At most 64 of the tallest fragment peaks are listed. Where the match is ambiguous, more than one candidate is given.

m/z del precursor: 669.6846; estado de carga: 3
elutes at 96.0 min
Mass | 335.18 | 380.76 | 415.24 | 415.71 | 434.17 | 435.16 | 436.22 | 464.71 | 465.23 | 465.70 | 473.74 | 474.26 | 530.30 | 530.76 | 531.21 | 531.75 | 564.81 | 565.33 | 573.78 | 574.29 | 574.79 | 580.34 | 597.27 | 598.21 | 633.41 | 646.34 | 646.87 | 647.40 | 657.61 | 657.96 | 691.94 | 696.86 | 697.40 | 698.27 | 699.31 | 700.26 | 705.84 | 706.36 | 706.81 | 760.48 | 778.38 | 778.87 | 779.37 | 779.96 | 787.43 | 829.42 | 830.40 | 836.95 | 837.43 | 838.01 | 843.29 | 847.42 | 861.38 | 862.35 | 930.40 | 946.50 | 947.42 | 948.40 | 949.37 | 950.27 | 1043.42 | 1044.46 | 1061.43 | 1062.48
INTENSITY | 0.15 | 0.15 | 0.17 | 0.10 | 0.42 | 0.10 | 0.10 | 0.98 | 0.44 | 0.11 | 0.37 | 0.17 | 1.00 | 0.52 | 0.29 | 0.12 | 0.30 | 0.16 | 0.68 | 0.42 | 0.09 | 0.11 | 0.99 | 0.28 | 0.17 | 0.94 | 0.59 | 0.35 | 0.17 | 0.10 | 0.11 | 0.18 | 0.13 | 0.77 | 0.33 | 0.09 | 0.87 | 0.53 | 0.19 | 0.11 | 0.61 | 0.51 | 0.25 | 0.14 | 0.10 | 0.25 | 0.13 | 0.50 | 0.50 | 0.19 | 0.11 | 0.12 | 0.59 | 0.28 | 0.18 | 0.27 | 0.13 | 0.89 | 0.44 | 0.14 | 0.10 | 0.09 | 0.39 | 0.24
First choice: (+304.21)-MGPGLSVLSYTYVC(+57.02)R [0.99]
Modifications: a TMTpro tag on the N-terminus and carbamidomethylation on C14
Calculated monoisotopic mass: 2006.0290 Da
Error: +1.5 ppm
Backbone bonds with an ion: 10 of 14
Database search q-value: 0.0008
Observed mass: 2006.032 Da
Peak labels: {"y2": 335.18, "y3": 434.17, "y3 M+1": 435.16, "b1": 436.22, "b7-18(2+)": 464.71, "a2": 465.23, "b7(2+)": 473.74, "b8(2+)": 530.30, "b9-18(2+)": 564.81, "b9(2+)": 573.78, "y4": 597.27, "y4 M+1": 598.21, "b10-18(2+)": 646.34, "b11-18(2+)": 696.86, "y5": 698.27, "y5 M+1": 699.31, "b11(2+)": 705.84, "b5": 760.48, "b12-18(2+)": 778.38, "b12(2+)": 787.43, "b6-18": 829.42, "b6-18 M+1": 830.40, "b13(2+)": 836.95, "b6": 847.42, "y6": 861.38, "y6 M+1": 862.35, "y7-18": 930.40, "b7": 946.50, "b7 M+1": 947.42, "y7": 948.40, "y7 M+1": 949.37, "y8": 1061.43, "y8 M+1": 1062.48}

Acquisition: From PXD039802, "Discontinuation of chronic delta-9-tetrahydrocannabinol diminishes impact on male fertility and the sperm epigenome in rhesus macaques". Sample organism: Macaca mulatta. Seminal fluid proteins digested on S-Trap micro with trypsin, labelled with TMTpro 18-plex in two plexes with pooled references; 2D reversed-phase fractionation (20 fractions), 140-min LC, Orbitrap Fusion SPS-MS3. Recorded for this sample: run type: fraction series; material: seminal fluid; mixed conditions: pre-THC, moderate THC, heavy THC and post-discontinuation samples plus pooled reference. The peptides result from digestion with trypsin. Acquisition was done on Orbitrap Fusion. Fragment tolerance: 0.5 m/z.